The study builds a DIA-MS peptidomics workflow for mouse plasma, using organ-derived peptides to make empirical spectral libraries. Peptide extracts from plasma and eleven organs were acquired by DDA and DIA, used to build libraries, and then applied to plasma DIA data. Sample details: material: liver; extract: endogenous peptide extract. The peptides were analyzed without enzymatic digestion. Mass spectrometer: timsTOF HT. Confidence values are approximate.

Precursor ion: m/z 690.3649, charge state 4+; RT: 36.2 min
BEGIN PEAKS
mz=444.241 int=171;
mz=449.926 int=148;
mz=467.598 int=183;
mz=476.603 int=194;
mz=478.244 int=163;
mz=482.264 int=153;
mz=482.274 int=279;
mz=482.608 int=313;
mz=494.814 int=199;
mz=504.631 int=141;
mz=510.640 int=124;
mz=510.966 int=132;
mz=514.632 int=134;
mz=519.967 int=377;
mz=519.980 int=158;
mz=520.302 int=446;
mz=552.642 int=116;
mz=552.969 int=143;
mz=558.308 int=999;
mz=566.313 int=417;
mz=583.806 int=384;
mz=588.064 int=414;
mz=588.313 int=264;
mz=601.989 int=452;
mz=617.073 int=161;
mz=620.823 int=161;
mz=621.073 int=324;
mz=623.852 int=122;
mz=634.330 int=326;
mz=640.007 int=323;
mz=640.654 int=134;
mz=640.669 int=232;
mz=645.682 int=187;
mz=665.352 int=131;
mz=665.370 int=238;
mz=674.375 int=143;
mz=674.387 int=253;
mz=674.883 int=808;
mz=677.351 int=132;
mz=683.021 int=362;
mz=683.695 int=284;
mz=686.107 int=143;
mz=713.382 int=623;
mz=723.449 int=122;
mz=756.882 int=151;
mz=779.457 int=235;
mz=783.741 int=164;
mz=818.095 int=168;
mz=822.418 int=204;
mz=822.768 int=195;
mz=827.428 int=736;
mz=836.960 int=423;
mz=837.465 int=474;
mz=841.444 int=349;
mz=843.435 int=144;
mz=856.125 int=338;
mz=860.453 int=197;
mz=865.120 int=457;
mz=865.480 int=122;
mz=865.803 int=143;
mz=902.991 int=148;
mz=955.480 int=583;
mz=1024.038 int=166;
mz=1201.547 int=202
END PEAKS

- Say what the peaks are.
  y4 (566.31) | y5 (713.38) | y6 (841.44) | y7 (955.48) | y7(2+) (478.24) | y9 (1201.55) | y12(2+) (756.88) | b6 (723.45) | b8(2+) (494.81) | b11(2+) (623.85) | b12(2+) (674.38) | b12(3+) (449.93) | b13(3+) (482.27) | b14(2+) (779.46) | b14(3+) (519.97) | b15(2+) (836.96) | b15(3+) (558.31) | b16(3+) (601.99) | b17(3+) (640.01) | b20(3+) (783.74) | b21(3+) (827.43) | b22(3+) (865.12) | b12-H2O(2+) (665.37) | p-NH3(4+) (686.11) | b13(3+) 13C (482.61) | b14(3+) 13C (520.30) | b15(2+) 13C (837.47)

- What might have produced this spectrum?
  REKLPVHKSGNTPLDMNQFRMLF (near certain)

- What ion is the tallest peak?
  m/z 558.308: b15(3+), the first 15 residues (REKLPVHKSGNTPLD), charge 3+.

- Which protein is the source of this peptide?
  Peroxisomal carnitine O-octanoyltransferase (Crot, Q9DC50), residues 141 to 163.